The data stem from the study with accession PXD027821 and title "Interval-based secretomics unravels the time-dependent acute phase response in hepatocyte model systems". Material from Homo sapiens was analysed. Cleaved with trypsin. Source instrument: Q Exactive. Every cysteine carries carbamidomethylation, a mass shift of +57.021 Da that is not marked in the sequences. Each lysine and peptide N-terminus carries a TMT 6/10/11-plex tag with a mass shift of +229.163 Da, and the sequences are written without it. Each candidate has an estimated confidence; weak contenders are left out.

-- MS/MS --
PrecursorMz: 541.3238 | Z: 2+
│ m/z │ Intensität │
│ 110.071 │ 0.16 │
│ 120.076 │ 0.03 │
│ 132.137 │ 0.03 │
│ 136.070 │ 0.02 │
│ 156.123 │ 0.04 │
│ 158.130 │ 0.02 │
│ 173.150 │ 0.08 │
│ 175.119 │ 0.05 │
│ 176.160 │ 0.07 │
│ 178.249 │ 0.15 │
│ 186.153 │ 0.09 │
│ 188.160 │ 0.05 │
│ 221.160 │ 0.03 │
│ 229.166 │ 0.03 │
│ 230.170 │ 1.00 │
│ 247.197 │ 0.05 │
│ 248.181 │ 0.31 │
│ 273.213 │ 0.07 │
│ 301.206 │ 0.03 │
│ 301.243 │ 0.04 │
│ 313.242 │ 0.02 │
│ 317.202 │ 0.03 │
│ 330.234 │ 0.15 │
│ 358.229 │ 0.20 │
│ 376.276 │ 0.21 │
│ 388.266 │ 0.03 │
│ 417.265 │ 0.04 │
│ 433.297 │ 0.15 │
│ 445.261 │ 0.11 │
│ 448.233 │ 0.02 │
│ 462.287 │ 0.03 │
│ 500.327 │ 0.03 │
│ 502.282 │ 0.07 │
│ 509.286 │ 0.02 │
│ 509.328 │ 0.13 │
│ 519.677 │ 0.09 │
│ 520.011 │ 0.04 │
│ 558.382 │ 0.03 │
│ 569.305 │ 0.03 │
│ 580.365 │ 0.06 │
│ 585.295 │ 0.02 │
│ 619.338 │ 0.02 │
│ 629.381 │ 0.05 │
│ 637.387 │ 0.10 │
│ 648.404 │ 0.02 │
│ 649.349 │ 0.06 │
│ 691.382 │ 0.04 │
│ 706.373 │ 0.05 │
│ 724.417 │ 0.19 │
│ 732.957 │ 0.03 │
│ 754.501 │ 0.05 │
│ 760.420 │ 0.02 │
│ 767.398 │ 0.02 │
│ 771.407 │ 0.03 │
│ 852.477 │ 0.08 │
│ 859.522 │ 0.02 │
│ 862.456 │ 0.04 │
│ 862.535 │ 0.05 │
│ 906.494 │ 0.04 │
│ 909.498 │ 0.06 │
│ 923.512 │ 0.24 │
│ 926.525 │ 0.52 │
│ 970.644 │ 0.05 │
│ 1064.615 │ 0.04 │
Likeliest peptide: ASGGFGK
Probability: 80%
Not ruled out: AGSGFGK - 15%
Measured neutral mass: 1080.633 Da
What each peak is (top candidate): 230.17 tag ion, 376.28 y1+, 433.30 y2+, 445.26 b3+, 637.39 y4+, 273.21 a1+, 502.28 b4+, 649.35 b5+, 580.37 y3+, 706.37 b6+, 417.27 a3+, 301.21 b1+